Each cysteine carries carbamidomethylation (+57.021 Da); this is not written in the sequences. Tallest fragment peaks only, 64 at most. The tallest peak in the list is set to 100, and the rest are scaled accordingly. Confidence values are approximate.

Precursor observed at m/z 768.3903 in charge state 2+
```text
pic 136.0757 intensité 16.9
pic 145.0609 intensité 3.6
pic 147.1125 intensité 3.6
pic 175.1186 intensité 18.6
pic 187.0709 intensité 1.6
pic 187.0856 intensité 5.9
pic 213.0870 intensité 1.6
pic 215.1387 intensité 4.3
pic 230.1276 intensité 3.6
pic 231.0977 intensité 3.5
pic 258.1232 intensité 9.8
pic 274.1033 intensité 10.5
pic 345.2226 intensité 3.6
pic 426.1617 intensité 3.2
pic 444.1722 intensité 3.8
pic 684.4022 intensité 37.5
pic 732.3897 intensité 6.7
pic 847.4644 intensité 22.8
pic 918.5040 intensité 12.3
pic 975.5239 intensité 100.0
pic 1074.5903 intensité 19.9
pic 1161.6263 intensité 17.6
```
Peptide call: SGETSVGAYPIEAVR
Confidence: 99%
Other candidates: -
Calculated mass: 1534.7627 Da | Precursor mass error: +2.2 ppm | Intensity explained: 88% | Cleavages seen: 10 of 14 | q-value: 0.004 | Observed mass: 1534.766 Da | Termini: one end was not made by the enzyme
Fragment assignments:
```text
pic 136.0757 intensité 16.9 immonium Y
pic 145.0609 intensité 3.6 b2
pic 147.1125 intensité 3.6 unknown
pic 175.1186 intensité 18.6 y1
pic 187.0709 intensité 1.6 int. GE
pic 187.0856 intensité 5.9 unknown
pic 213.0870 intensité 1.6 int. ET-H2O
pic 215.1387 intensité 4.3 unknown
pic 230.1276 intensité 3.6 unknown
pic 231.0977 intensité 3.5 int. ET
pic 258.1232 intensité 9.8 unknown
pic 274.1033 intensité 10.5 b3
pic 345.2226 intensité 3.6 y3
pic 426.1617 intensité 3.2 unknown
pic 444.1722 intensité 3.8 b5-H2O
pic 684.4022 intensité 37.5 y6
pic 732.3897 intensité 6.7 unknown
pic 847.4644 intensité 22.8 y7
pic 918.5040 intensité 12.3 y8
pic 975.5239 intensité 100.0 y9
pic 1074.5903 intensité 19.9 y10
pic 1161.6263 intensité 17.6 y11
```

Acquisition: Protein cleavage by trypsin. Instrument for these spectra: Q Exactive.